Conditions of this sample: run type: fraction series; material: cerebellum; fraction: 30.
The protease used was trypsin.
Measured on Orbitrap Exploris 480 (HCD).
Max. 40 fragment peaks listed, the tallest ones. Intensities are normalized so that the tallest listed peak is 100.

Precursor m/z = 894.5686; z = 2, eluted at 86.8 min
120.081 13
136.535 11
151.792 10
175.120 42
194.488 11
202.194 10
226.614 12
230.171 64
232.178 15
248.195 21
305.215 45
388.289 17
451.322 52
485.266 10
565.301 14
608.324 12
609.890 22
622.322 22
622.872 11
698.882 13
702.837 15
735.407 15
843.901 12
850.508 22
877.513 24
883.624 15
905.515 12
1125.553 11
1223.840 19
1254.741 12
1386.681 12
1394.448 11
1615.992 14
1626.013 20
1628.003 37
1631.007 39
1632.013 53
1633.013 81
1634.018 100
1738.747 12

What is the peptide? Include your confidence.
(+304.21)-MEGIGLK(+304.21)K(+304.21)
Certainty: near certain
Runners-up: none found

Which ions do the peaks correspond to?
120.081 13 ?
136.535 11 ?
151.792 10 ?
175.120 42 ?
194.488 11 ?
202.194 10 ?
226.614 12 ?
230.171 64 ?
232.178 15 ?
248.195 21 ?
305.215 45 whole tag
388.289 17 ?
451.322 52 y1
485.266 10 ?
565.301 14 b2
608.324 12 ?
609.890 22 ?
622.322 22 b3
622.872 11 ?
698.882 13 ?
702.837 15 ?
735.407 15 b4
843.901 12 ?
850.508 22 ?
877.513 24 a6
883.624 15 y2
905.515 12 b6
1125.553 11 ?
1223.840 19 y6
1254.741 12 ?
1386.681 12 ?
1394.448 11 ?
1615.992 14 ?
1626.013 20 ?
1628.003 37 ?
1631.007 39 ?
1632.013 53 ?
1633.013 81 ?
1634.018 100 ?
1738.747 12 ?

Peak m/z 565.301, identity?
For m/z 565.301, the assignment is b2: the first 2 residues (ME), charge 1+.